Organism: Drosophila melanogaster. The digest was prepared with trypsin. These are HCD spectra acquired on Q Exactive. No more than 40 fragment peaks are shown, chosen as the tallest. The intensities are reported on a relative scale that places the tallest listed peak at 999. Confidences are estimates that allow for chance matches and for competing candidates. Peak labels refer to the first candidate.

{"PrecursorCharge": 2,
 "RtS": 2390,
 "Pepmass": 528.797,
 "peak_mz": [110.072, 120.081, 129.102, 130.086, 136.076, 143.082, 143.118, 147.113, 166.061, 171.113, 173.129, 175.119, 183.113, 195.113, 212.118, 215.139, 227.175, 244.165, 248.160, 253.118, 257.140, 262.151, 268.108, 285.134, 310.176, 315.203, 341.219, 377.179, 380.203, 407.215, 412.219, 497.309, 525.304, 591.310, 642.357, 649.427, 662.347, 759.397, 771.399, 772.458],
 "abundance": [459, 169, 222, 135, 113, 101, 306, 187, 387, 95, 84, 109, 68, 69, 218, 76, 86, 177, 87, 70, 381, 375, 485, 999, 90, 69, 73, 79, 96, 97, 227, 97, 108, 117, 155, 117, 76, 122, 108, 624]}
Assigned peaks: b2 = 285.134, y7 = 772.458, imm. H = 110.072, a2 = 257.140, internal PSLN = 412.219, y1-H2O = 129.102, y1 = 147.113, imm. F = 120.081, y1-NH3 = 130.086, internal PSLNL = 525.304, y2 = 248.160, internal LNL = 341.219
Candidate: FHPSLNLTK
Assignment confidence: probable
Molecular formula: C49H77N13O13 | Intensity explained: 48% | Stretches of unproven order: F1-H2, P3-L7